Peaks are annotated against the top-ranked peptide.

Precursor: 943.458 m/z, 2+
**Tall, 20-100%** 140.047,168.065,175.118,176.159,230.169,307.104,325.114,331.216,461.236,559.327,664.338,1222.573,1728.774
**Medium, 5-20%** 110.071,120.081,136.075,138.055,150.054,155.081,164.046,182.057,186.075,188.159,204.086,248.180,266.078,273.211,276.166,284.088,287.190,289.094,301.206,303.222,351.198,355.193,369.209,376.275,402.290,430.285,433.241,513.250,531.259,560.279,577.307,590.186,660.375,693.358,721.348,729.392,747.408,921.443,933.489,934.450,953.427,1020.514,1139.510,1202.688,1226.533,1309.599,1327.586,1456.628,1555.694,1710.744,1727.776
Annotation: 175.118 = y1, 276.166 = y2, 577.307 = y5, 664.338 = y6, 953.427 = y9, 1139.510 = y10, 1226.533 = y11, 1327.586 = y12, 1456.628 = y13, 1555.694 = y14, 331.216 = b1, 430.285 = b2, 559.327 = b3, 660.375 = b4, 747.408 = b5, 933.489 = b6, 1020.514 = b7, 1222.573 = b9, 1309.599 = b10, 560.279 = y5-NH3, 729.392 = b5-H2O, 303.222 = a1, 402.290 = a2, 934.450 = prec-H2O++, 120.081 = immonium F, 230.169 = cleaved tag
Interpretation: [TMT6plex]-TVETSWSSDSPGFTR (very high, 99%)
Mods: a TMT 6/10/11-plex tag on the N-terminus
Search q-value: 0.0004
Species: Nematostella vectensis
Observed mass: 1884.901 Da
Residues the ladder does not order: S8-D9, P11-F13

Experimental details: In terms of species, the sample is from Nematostella vectensis. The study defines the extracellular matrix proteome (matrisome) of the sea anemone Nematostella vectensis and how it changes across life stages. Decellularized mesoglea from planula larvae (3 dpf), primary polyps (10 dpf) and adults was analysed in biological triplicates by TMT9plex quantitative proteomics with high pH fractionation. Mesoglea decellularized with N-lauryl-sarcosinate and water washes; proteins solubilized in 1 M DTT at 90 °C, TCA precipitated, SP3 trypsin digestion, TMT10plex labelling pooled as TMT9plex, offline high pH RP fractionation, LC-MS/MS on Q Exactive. The sample: material: decellularized mesoglea (extracellular matrix). Enzyme: trypsin. Instrument of acquisition: Q Exactive.